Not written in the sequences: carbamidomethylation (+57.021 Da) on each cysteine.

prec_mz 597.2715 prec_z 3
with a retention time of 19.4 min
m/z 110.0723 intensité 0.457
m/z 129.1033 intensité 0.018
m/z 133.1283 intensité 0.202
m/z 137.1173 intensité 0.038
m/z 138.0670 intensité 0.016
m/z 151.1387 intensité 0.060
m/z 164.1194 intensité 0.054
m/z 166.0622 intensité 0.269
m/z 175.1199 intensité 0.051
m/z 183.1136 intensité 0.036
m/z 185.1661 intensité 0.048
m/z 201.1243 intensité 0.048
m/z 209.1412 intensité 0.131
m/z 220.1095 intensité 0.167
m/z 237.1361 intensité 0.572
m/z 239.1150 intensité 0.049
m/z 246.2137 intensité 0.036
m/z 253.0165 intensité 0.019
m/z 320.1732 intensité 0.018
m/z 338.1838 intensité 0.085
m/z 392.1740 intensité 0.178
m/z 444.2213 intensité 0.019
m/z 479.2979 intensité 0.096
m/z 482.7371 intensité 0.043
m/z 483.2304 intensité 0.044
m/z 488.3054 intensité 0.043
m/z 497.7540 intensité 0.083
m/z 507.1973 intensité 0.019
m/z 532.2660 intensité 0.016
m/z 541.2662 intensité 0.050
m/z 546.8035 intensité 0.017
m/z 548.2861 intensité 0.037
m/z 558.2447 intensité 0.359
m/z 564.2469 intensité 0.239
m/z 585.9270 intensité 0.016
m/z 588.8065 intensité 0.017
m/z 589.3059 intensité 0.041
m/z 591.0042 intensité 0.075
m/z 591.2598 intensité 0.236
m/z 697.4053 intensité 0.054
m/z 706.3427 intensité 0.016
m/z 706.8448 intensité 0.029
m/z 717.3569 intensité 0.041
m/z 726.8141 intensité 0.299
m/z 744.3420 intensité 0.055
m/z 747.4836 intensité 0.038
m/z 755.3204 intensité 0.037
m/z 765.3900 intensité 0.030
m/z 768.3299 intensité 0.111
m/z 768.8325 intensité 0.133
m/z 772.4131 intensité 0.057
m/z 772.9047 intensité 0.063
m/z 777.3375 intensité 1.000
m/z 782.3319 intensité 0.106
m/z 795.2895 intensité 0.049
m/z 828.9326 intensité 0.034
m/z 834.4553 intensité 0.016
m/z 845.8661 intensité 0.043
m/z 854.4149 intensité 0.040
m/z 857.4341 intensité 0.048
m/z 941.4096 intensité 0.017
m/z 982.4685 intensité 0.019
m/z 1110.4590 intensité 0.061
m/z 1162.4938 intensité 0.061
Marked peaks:
175.1199: y1
392.1740: y3
507.1973: y4
795.2895: y6
1110.4590: y9
726.8141: y12++
777.3375: y13++
845.8661: y14++
564.2469: y14+++
237.1361: b2
338.1838: b3
768.3299: y13-H2O++
320.1732: b3-H2O
209.1412: a2
239.1150: HT internal
444.2213: TGER internal
110.0723: H immonium
768.8325: y13-H2O++ isotope
Candidate: VHTGERPFACQDCGR (prob. 99%)
Calculated monoisotopic mass: 1788.7784 Da
Mass error: +8.0 ppm
Cleavages seen: 8 of 14
Order not shown by the fragments: G4-R6, P7-A9, C10-Q11, C13-G14

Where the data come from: Taxon: Homo sapiens. Experimental condition: extract: whole proteome; method: triplex SILAC (light/medium/heavy), basic reversed-phase fractionation, Q Exactive; silac mix: light DMSO, medium lenalidomide 1 uM, heavy lenalidomide 10 uM; fraction: 17. Enzyme: trypsin. Fragmentation mode: HCD.